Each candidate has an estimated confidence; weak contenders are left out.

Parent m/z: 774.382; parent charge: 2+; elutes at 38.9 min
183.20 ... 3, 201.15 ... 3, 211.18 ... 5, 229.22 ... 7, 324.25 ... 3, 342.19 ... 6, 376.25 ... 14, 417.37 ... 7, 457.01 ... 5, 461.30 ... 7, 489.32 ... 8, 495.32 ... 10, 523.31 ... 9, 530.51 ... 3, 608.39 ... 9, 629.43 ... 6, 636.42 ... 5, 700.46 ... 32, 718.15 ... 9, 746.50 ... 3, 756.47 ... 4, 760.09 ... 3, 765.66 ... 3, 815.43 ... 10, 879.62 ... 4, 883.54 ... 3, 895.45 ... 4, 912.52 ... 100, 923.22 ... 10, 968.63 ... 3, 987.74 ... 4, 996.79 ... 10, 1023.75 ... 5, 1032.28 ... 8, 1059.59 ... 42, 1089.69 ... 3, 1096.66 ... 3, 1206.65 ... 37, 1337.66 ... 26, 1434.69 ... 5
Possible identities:
1) LPMFFPDAPDIER: near certain
Modified residues: none | Chemical formula: C72H106N16O20S | Monoisotopic mass: 1546.7490 Da | Backbone bonds with an ion: 9 of 12 | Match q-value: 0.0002 | Neutral mass: 1546.749 Da | Residues the ladder does not order: P9-D10, I11-R13
Marked peaks:
a2: 183.20
b2: 211.18
b3-H2O: 324.25
b3: 342.19
y3: 417.37
y8++: 457.01
a4: 461.30
b4: 489.32
y9++: 530.51
a5: 608.39
y5: 629.43
b5: 636.42
y6: 700.46
y12++: 718.15
precursor-H2O++: 765.66
y7: 815.43
y8-NH3: 895.45
y8: 912.52
y9: 1059.59
y10: 1206.65
y11: 1337.66
y12: 1434.69

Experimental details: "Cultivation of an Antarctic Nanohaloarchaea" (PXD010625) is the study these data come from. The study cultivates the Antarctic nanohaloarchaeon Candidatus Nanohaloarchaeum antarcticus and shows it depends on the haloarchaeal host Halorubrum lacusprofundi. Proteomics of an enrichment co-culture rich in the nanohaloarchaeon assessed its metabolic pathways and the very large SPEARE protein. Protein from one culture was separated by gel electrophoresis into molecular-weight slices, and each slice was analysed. The sample: run type: fraction series; organism: Candidatus Nanohaloarchaeum antarcticus with Halorubrum lacusprofundi (enrichment co-culture); material: cells (whole cell protein extract); extract: SDS-PAGE gel slice, in-gel trypsin digest; fraction: gel slice 52-95 kDa. enzyme=trypsin. The spectra were recorded on Orbitrap Fusion Lumos. Fragment tolerance: 0.5 m/z.